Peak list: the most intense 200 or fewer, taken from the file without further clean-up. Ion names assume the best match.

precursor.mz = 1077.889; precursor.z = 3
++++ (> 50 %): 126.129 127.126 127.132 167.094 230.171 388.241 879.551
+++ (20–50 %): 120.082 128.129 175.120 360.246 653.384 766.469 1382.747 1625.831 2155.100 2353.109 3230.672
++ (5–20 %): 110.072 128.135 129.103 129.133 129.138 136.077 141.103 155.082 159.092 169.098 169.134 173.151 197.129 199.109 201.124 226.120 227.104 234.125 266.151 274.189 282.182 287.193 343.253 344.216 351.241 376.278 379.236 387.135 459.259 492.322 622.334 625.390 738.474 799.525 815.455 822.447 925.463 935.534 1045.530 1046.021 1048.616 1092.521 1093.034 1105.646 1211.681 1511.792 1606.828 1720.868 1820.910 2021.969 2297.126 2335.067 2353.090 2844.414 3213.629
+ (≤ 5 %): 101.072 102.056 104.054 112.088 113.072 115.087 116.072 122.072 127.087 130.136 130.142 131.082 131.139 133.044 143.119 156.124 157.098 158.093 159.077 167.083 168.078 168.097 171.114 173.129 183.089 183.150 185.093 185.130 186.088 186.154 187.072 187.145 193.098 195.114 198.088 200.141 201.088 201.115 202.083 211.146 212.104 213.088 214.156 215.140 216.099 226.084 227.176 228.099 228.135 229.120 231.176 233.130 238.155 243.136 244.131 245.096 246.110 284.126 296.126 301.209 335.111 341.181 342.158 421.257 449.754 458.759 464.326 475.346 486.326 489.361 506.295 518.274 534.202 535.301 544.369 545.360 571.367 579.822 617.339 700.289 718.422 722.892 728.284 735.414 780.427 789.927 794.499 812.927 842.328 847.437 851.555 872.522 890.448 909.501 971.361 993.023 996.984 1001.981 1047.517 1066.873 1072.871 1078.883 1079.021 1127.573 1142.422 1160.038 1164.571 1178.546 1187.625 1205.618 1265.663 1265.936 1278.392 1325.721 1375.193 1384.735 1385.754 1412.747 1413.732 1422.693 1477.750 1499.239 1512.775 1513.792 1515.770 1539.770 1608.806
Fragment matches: 175.120 y1 +R, 274.189 y2 +V, 421.257 y3 +F, 535.301 y4 +N, 622.334 y5 +S, 735.414 y6 +L, 822.447 y7 +S, 935.534 y8 +I, 1048.616 y9 +I, 1211.681 y10 +Y, 1325.721 y11 +N, 1382.747 y12 +G, 1511.792 y13 +E, 1625.831 y14 +N, 2353.109 y19, 2844.414 y24, 287.193 b1 +[TMT6plex]-G, 388.241 b2 +T, 653.384 b5 +PPA, 766.469 b6 +L, 879.551 b7 +L, 1105.646 b9 +PE, 1265.663 b10 +C[Carbamidomethyl], 1412.747 b11 +F, 1606.828 b12 +H[Carbamidomethyl], 1720.868 b13 +N, 925.463 b14++ +E, 1092.521 b17++ +GNY, 2297.126 b18 +I, 1205.618 b19++ +I, 158.093 y1-NH3, 518.274 y4-NH3, 459.259 y8-H2O++, 1608.806 y14-NH3, 1001.981 b16-H2O++, 360.246 a2, 625.390 a5, 738.474 a6, 851.555 a7, 141.103 int. PA-CO, 159.077 int. EG-CO, 169.098 int. PA, 171.114 int. TP-CO, 173.129 int. IS-CO, 183.150 int. LP-CO, 185.130 int. AL, 187.072 int. EG, 195.114 int. PP, 199.109 int. TP, 201.124 int. IS, 202.083 int. SN, 211.146 int. LP, 227.104 int. PE, 227.176 int. LL, 266.151 int. PPA, 282.182 int. PAL, 342.158 int. FH[Carbamidomethyl], 379.236 int. PPAL, 387.135 int. PEC[Carbamidomethyl], 492.322 int. PPALL, 534.202 int. PEC[Carbamidomethyl]F, 728.284 int. PEC[Carbamidomethyl]FH[Carbamidomethyl], 842.328 int. PEC[Carbamidomethyl]FH[Carbamidomethyl]N, 102.056 imm. E, 110.072 imm. H, 112.088 imm. R-NH3, 120.082 imm. F, 133.044 imm. C(cam), 136.077 imm. Y, 230.171 intact tag, 126.129 reporter, 127.126 reporter, 127.132 reporter, 128.129 reporter, 128.135 reporter, 129.133 reporter, 129.138 reporter, 130.136 reporter, 130.142 reporter, 131.139 reporter, 231.176 intact tag isotope
Call: [TMT6plex]-GTPPALLPEC[Carbamidomethyl]FH[Carbamidomethyl]NEGNYIISLSNFVR
Probability: 90%
Cleavages seen: 22 of 25
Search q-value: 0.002
Source protein: Electron transfer flavoprotein-ubiquinone oxidoreductase (fixC, Q0KC07)
Position in protein: 106-131
Measured neutral mass: 3230.645 Da
Order taken from the database: P3-A5, P8-E9

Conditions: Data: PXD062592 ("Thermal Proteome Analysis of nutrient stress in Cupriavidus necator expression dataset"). Organism: Cupriavidus necator H16. The sample: strain: H16; material: cells. Digestion: trypsin. Recorded on Q Exactive. Multiply charged fragments may be listed at their singly charged m/z, since the data were charge-deconvoluted.